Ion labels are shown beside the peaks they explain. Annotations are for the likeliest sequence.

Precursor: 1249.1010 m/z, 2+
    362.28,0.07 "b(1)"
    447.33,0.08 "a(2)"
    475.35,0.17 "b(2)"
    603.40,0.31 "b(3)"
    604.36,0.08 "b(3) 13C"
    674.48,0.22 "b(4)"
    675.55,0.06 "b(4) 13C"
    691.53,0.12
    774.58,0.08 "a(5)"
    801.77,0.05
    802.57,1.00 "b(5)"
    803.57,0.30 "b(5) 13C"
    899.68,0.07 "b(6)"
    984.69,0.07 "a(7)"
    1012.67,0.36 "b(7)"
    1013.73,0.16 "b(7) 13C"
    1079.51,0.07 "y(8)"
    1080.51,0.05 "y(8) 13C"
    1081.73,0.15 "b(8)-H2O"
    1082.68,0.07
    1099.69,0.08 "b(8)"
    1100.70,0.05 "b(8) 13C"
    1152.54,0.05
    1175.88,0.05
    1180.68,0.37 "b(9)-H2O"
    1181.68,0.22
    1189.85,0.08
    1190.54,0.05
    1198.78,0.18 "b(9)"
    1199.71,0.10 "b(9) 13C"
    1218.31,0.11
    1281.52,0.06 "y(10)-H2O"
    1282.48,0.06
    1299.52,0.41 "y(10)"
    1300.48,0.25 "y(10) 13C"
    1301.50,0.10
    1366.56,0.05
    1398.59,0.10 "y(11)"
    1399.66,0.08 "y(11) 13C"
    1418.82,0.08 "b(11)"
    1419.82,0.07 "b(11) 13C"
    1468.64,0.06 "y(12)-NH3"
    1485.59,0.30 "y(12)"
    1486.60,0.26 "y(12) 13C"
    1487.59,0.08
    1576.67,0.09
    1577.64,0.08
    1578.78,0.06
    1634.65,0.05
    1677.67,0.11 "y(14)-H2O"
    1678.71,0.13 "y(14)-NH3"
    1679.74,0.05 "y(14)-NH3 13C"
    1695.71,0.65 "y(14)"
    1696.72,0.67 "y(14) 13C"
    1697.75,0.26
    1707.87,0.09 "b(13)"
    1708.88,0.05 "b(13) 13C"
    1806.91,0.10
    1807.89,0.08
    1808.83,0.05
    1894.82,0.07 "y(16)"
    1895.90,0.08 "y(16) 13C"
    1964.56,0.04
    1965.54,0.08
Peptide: [iTRAQ8plex]-GIQAQPISVGYC[Carbamidomethyl]EQEFEHT
Match probability: 99%
Mods: an iTRAQ 8-plex tag on the N-terminus and carbamidomethylation on C12
Calculated monoisotopic mass: 2496.1898 Da
Intensity explained: 79%
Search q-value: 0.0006
From protein: Beta-hexosaminidase subunit alpha (Hexa, Q641X3)
Neutral mass: 2496.187 Da
Order taken from the database: G10-Y11, C12-E13, Q14-T19

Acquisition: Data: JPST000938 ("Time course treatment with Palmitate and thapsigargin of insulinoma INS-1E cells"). The sample was obtained from Rattus rattus. Sample conditions: material: INS-1E insulinoma cells; strain: INS-1E. Proteins were digested with trypsin. Fragment spectra were generated by CID and measured on LTQ Orbitrap Velos. MS2 resolution: low (0.5 m/z tolerance).